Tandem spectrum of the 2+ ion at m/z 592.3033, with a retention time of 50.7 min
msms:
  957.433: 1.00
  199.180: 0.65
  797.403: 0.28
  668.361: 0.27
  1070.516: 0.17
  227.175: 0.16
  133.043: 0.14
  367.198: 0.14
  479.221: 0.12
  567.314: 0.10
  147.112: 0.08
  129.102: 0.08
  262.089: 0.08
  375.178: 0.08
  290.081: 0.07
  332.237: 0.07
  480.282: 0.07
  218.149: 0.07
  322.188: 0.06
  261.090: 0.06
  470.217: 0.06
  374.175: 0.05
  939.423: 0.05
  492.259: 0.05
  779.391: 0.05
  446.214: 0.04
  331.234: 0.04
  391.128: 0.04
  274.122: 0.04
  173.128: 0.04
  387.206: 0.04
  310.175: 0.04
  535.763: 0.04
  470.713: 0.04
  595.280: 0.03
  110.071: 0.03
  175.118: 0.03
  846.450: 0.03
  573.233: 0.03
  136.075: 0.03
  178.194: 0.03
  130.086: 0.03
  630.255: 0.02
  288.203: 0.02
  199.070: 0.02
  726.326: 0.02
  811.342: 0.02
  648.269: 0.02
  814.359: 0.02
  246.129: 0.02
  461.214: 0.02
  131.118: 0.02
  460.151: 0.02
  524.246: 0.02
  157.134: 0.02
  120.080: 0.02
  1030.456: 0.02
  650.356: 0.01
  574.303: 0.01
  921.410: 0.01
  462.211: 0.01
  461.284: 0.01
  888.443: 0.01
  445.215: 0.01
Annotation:
* 129.102 = y1-H2O
* 130.086 = y1-NH3
* 133.043 = C(cam) immonium
* 136.075 = Y immonium
* 147.112 = y1
* 199.180 = a2
* 227.175 = b2
* 246.129 = int LC[Carbamidomethyl]-CO
* 274.122 = int LC[Carbamidomethyl]
* 290.081 = int C[Carbamidomethyl]E
* 310.175 = y2
* 367.198 = y3
* 387.206 = b3
* 391.128 = int C[Carbamidomethyl]ET
* 470.217 = y8-H2O^2
* 479.221 = y8^2
* 480.282 = y4
* 535.763 = y9^2
* 567.314 = y5
* 650.356 = y6-H2O
* 668.361 = y6
* 779.391 = y7-H2O
* 797.403 = y7
* 939.423 = y8-H2O
* 957.433 = y8
* 1070.516 = y9
Top hit: LLC[Carbamidomethyl]ETSLGYK (confident, 99%)
Molecular formula: C52H86N12O17S; Precursor error: -2.9 ppm; Share of listed intensity explained: 76%; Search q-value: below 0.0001

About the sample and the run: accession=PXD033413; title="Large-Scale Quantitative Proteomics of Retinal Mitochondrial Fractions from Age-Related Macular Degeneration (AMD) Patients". Taxon: Homo sapiens. The sample: material: retinal pigment epithelium, organelle-enriched fraction; clinical group: early AMD (Minnesota Grading System stage 2). Digestion: trypsin. The experiment used Orbitrap Fusion Lumos as its mass spectrometer.